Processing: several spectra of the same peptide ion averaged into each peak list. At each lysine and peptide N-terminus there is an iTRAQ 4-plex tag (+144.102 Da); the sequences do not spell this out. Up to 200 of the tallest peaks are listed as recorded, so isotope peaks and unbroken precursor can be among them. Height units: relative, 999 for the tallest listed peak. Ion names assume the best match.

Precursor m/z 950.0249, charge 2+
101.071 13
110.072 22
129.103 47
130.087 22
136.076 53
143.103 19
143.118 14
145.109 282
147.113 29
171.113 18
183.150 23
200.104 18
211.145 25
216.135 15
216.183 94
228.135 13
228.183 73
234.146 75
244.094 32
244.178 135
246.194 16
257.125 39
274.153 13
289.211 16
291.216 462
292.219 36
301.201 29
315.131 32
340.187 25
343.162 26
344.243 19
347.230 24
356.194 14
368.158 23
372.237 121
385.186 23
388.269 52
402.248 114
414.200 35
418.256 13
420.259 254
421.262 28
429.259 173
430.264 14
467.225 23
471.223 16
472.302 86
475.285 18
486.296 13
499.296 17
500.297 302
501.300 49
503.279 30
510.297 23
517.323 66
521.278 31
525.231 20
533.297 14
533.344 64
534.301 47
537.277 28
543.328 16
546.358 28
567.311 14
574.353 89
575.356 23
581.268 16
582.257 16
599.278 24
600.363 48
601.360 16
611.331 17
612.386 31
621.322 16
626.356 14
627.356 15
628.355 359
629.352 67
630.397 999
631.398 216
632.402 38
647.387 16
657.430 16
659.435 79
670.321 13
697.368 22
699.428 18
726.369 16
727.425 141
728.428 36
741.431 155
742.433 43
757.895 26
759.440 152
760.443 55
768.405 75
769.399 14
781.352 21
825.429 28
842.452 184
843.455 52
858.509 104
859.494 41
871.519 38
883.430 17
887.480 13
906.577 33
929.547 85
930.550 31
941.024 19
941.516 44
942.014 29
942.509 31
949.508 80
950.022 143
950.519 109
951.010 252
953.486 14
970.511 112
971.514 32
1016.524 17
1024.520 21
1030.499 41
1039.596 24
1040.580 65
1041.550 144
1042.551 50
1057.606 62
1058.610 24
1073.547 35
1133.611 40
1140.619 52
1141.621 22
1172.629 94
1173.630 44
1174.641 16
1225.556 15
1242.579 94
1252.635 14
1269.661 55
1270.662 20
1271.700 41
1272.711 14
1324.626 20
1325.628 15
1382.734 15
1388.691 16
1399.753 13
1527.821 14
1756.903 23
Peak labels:
291.216 → y1
420.259 → y2
533.344 → y3
630.397 → y4
759.440 → y5
858.509 → y6
929.547 → y7
1057.606 → y8
1172.629 → y9
1271.700 → y10
1399.753 → y11
1527.821 → y13
244.178 → b1
372.237 → b2
429.259 → b3
500.297 → b4
628.355 → b5
727.425 → b6
842.452 → b7
970.511 → b8
1041.550 → b9
1140.619 → b10
1269.661 → b11
402.248 → y2-18
612.386 → y4-18
741.431 → y5-18
1039.596 → y8-18
1040.580 → y8-17
1382.734 → y11-17
611.331 → b5-17
825.429 → b7-17
953.486 → b8-17
1024.520 → b9-17
1252.635 → b11-17
216.183 → a1
344.243 → a2
472.302 → a4
600.363 → a5
699.428 → a6
942.509 → a8
941.024 → precursor-18^2
941.516 → precursor-17^2
950.022 → precursor^2
143.118 → int AV-28
171.113 → int AV
183.150 → int PL-28
200.104 → int AQ
211.145 → int PL
228.135 → int QV
244.094 → int DQ
257.125 → int QGA
315.131 → int DQA
340.187 → int EPL
343.162 → int QVD
356.194 → int GAQV
385.186 → int QGAQ
414.200 → int AQVD
471.223 → int QVDQ
101.071 → Q immonium
145.109 → whole tag
292.219 → y1 13C
421.262 → y2 13C
430.264 → b3 13C
501.300 → b4 13C
601.360 → a5 13C
629.352 → b5 13C
631.398 → y4 13C
632.402 → y4 13C2
728.428 → b6 13C
742.433 → y5-18 13C
760.443 → y5 13C
843.455 → b7 13C
930.550 → y7 13C
942.014 → precursor-17^2 13C
950.519 → precursor^2 13C
971.514 → b8 13C
1042.551 → b9 13C
1058.610 → y8 13C
1141.621 → b10 13C
1173.630 → y9 13C
1174.641 → y9 13C2
1270.662 → b11 13C
1272.711 → y10 13C
Call: VQGAQVDQAVEPLEK (firm, 99%)
PTMs: only the fixed ones | Formula: C77[13C]6H139N21[15N]2O27 | Explained intensity: 75% | Bonds covered: 14 of 14 | Residues the ladder does not order: none

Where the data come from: The specimen is from Plasmodium falciparum. MS2 fragmentation method: HCD.